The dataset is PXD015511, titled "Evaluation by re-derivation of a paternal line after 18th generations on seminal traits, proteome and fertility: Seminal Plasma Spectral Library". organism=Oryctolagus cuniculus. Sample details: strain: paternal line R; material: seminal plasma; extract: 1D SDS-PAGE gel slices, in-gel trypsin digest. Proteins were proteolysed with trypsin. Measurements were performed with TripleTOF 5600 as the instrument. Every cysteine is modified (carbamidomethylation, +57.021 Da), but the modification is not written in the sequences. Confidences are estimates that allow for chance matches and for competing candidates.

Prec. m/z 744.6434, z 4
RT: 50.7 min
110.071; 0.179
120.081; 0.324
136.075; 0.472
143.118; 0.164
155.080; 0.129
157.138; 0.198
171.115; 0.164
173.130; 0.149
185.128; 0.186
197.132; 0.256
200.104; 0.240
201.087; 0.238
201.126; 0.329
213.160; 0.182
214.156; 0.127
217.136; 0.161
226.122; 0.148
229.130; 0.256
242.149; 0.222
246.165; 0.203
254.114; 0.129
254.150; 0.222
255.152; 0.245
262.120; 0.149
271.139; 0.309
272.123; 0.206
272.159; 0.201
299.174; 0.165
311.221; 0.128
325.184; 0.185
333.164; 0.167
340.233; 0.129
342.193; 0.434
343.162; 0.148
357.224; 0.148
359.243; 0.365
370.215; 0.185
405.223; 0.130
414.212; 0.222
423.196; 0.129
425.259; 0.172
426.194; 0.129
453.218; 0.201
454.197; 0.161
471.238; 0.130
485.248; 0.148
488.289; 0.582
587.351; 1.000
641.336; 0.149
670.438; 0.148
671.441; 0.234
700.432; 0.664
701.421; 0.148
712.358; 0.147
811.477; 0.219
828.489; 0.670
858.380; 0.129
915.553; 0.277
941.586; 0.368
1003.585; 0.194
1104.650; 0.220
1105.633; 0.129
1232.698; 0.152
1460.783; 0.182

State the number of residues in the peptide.
Peptide length = 28 residues.

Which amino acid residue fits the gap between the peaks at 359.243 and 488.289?
A residue mass of 129.043, that of glutamate (E), matches the observed gap of 129.046.

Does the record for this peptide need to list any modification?
No modification to report.

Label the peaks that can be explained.
359.243 (y3); 488.289 (y4); 587.351 (y5); 700.432 (y6); 828.489 (y7); 941.586 (y8); 1104.650 (y9); 1232.698 (y11); 1460.783 (y13); 171.115 (b2); 299.174 (b3); 370.215 (b4); 641.336 (b7); 712.358 (b8); 229.130 (y2-NH3); 811.477 (y7-NH3); 143.118 (a2); 200.104 (int(AQ)); 201.087 (int(AE)); 213.160 (int(LV)); 262.120 (int(FN)); 343.162 (int(AAEA)); 414.212 (int(KNNG)); 120.081 (Imm-F); 136.075 (Imm-Y)

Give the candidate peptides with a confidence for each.
VAQAAEAALTAFNEKNNGAYLQLVEIAR
Estimated probability: 0.99

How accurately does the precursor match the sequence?
m/z calculated: 744.6451. Resulting error: -2.3 ppm.

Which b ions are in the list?
b2, b3, b4, b7 and b8.

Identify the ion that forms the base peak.
mz=587.351; ion=y5; description=the last 5 residues (VEIAR), charge 1+

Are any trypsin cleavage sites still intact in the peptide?
The missed-cleavage count is 1, with no cut after K15.